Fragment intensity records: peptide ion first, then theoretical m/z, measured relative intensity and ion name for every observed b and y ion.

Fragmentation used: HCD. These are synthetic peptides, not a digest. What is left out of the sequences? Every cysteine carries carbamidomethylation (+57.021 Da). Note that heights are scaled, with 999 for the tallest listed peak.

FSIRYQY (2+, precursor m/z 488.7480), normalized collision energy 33
182.08	280	y_1
235.11	190	b_2
310.14	30	y_2
398.21	10	b_6++
473.20	20	y_3
504.29	200	b_4
629.30	230	y_4
667.36	120	b_5
742.39	599	y_5
795.41	220	b_6
829.42	999	y_6

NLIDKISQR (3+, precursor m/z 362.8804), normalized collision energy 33
175.12	350	y_1
195.61	10	y_3++
228.13	30	b_2
303.18	120	y_2
316.20	180	y_5++
373.71	320	y_6++
390.21	999	y_3
430.25	70	y_7++
503.29	789	y_4
631.39	260	y_5
746.42	390	y_6

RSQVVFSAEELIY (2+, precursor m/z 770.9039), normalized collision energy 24
182.08	30	y_1
295.17	200	y_2
408.25	20	y_3
438.24	20	b_8++
471.27	40	b_4
502.76	140	b_9++
537.29	10	y_4
567.28	999	b_10++
570.34	110	b_5
623.82	919	b_11++
680.37	300	b_12++
717.40	100	b_6
804.44	30	b_7
875.47	70	b_8
971.47	10	y_8
1004.52	70	b_9
1133.56	410	b_10
1246.64	509	b_11
1359.73	20	b_12

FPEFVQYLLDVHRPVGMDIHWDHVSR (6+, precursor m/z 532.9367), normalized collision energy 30
175.12	130	y_1
245.13	169	b_2
249.64	91	y_4++
262.15	130	y_2
307.16	52	y_5++
312.82	78	y_7+++
350.51	143	y_8+++
361.22	130	y_3
374.17	584	b_3
400.20	182	y_6++
468.73	519	y_7++
498.28	519	y_4
516.92	13	y_13+++
521.24	532	b_4
525.27	779	y_8++
568.95	143	y_14+++
582.78	52	y_9++
613.31	480	y_5
614.64	571	y_15+++
620.31	467	b_5
647.66	519	y_16+++
676.81	156	y_11++
686.00	999	y_17+++
723.70	779	y_18+++
726.35	39	y_12++
748.37	480	b_6
761.39	208	y_19+++
774.87	104	y_13++
799.38	688	y_6
911.43	182	b_7
936.44	130	y_7

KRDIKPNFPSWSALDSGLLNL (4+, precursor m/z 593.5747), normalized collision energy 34
132.10	779	y_1
246.14	639	y_2
285.20	50	b_2
321.21	20	b_5++
359.23	160	y_3
366.21	20	b_9+++
395.22	40	b_10+++
400.23	110	b_3
457.25	60	b_11+++
486.26	410	b_12+++
500.29	180	b_8++
509.94	20	b_13+++
513.31	80	b_4
547.64	20	b_14+++
548.82	70	b_9++
585.98	30	b_15+++
592.33	350	b_10++
614.99	20	b_16+++
616.37	30	y_6
634.00	30	b_17+++
641.41	120	b_5
671.69	20	b_18+++
685.37	310	b_11++
728.89	400	b_12++
731.39	30	y_7
747.40	40	b_20+++
748.40	10	y_20+++
764.41	999	b_13++
820.95	130	b_14++
844.48	20	y_8
852.51	30	b_7
878.46	100	b_15++
921.98	20	b_16++
950.49	509	b_17++
999.57	60	b_8
1007.03	170	b_18++
1063.57	20	b_19++

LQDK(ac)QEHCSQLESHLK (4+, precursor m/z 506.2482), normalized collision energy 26
147.11	130	y_1
242.15	410	b_2
242.65	100	y_4++
260.20	90	y_2
307.17	70	y_5++
357.18	70	b_3
363.71	80	y_6++
397.26	60	y_3
413.54	20	y_10+++
432.86	20	b_10+++
471.26	20	y_8++
484.29	470	y_4
541.24	70	b_8++
551.27	80	y_9++
555.94	140	y_13+++
584.76	260	b_9++
588.27	160	b_14+++
594.28	999	y_14+++
613.33	709	y_5
619.80	110	y_10++
625.96	150	b_15+++
636.97	390	y_15+++
648.79	490	b_10++
684.32	120	y_11++
705.33	80	b_11++
726.41	420	y_6
748.35	200	y_12++
833.40	40	y_13++
854.47	30	y_7
1168.51	20	b_9

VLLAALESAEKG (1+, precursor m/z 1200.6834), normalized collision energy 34
204.13	270	y_2
213.16	500	b_2
326.24	509	b_3
333.18	110	y_3
397.28	509	b_4
404.21	100	y_4
468.32	999	b_5
491.25	470	y_5
581.40	270	b_6
620.29	220	y_6
710.44	150	b_7
733.37	180	y_7
797.48	50	b_8
804.41	170	y_8
868.51	20	b_9
875.45	110	y_9
988.53	50	y_10
997.56	30	b_10
1101.61	30	y_11

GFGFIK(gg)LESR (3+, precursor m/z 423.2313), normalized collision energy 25
175.12	70	y_1
205.10	440	b_2
252.64	30	y_4++
262.12	130	b_3
262.15	400	y_2
373.71	390	y_5++
391.19	549	y_3
409.19	80	b_4
430.25	559	y_6++
503.79	240	y_7++
504.28	999	y_4
522.27	60	b_5
532.30	500	y_8++
746.42	579	y_5
764.41	90	b_6
859.50	230	y_6
877.49	30	b_7

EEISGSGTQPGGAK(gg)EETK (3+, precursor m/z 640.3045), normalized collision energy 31
147.11	30	y_1
248.16	60	y_2
259.09	270	b_2
377.20	20	y_3
467.24	10	y_8++
506.25	40	y_4
515.76	440	y_9++
579.79	40	y_10++
658.83	50	y_12++
660.28	10	b_7
702.34	80	y_13++
730.85	130	y_14++
748.38	60	y_5
774.37	260	y_15++
819.42	20	y_6
830.91	70	y_16++
876.44	60	y_7
933.46	90	y_8
1030.52	999	y_9
1158.57	20	y_10